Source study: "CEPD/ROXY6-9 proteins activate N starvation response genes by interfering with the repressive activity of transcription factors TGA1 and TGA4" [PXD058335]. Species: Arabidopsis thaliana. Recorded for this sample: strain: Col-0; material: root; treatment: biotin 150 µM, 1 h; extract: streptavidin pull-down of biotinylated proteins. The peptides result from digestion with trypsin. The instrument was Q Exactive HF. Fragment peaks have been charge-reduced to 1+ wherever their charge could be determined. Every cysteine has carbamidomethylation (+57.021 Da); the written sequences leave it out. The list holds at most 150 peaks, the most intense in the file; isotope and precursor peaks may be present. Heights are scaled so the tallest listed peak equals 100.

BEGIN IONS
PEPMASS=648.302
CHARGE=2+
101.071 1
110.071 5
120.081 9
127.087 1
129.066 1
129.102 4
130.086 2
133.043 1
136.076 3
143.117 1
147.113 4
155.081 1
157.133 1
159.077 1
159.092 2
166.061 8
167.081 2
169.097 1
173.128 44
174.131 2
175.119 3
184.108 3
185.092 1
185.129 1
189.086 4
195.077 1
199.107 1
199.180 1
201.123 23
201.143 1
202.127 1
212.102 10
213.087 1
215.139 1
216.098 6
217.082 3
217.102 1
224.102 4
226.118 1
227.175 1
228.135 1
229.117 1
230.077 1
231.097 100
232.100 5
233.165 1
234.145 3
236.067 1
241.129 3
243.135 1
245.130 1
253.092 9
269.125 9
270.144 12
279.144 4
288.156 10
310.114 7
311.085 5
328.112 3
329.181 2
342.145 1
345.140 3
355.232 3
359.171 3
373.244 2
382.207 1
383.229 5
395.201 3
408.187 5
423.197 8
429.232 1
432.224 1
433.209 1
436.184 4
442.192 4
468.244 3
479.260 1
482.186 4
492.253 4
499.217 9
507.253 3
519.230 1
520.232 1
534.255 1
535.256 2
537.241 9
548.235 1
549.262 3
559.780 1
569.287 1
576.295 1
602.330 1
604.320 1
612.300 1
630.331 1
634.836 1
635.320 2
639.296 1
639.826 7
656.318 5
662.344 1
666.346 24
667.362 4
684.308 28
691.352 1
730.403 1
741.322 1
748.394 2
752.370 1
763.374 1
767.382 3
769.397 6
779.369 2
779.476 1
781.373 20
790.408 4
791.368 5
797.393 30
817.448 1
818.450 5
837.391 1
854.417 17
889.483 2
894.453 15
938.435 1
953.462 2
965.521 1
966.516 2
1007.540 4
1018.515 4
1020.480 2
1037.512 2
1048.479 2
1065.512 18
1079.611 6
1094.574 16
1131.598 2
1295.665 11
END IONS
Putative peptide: DHGINFIGPNPD
Conf.: very high
PTMs: none
Elemental formula: C57H82N16O19
Monoisotopic mass: 1294.5942 Da
Matched intensity: 45%
Bond coverage: 9 of 11
Neutral mass: 1294.589 Da
Order not fixed by the main ion series: D1-H2, P11-D12
Matched peaks:
231.097  y2
797.393  b7
684.308  b6
1065.512  b10
854.417  b8
212.102  int PN
537.241  b5
269.125  int GPN
499.217  y5
253.092  b2
120.081  imm. F
423.197  b4
310.114  b3
769.397  a7
656.318  a6
232.100  y2 isotope
110.071  imm. H
482.186  y5-NH3
442.192  y4
345.140  y3
184.108  int PN-CO
328.112  y3-NH3
395.201  a4
1048.479  b10-NH3
1037.512  a10
432.224  int GINF
155.081  int GP
612.300  y6
213.087  y2-H2O
639.296  p-H2O 2+
127.087  int GP-CO
837.391  b8-NH3
382.207  int IGPN
228.135  int IN
519.230  b5-H2O